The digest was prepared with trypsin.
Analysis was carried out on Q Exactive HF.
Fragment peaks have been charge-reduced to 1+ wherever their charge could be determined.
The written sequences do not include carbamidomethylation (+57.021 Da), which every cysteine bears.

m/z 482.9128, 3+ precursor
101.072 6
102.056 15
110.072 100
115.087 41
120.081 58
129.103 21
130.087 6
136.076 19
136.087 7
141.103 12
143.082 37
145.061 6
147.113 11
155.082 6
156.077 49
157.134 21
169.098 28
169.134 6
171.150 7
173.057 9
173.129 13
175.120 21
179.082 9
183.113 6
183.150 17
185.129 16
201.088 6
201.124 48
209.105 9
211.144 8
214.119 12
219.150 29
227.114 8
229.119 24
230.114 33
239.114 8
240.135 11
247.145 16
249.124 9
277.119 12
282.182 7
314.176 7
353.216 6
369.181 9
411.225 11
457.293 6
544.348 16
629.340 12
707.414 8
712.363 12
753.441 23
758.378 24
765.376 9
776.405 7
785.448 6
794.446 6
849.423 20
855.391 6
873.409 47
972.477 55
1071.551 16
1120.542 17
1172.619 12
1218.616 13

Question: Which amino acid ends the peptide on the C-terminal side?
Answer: Lysine (K).

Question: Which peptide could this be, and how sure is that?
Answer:
#1 VEFVVDEGDRGPK [99%]

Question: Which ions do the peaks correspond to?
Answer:
  147.11 y1
  457.29 y4
  629.34 y6
  758.38 y7
  873.41 y8
  972.48 y9
  1071.55 y10
  1218.62 y11
  229.12 b2
  129.10 y1-H2O
  130.09 y1-NH3
  855.39 y8-H2O
  201.12 a2
  102.06 E immonium
  120.08 F immonium

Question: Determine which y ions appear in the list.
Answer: y1, y4, y6, y7, y8, y9, y10 and y11.

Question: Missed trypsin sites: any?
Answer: Yes, 1: after R10.

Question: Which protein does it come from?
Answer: Cold shock protein CspV (cspV, A0ABY3YS64), residues 109 to 121.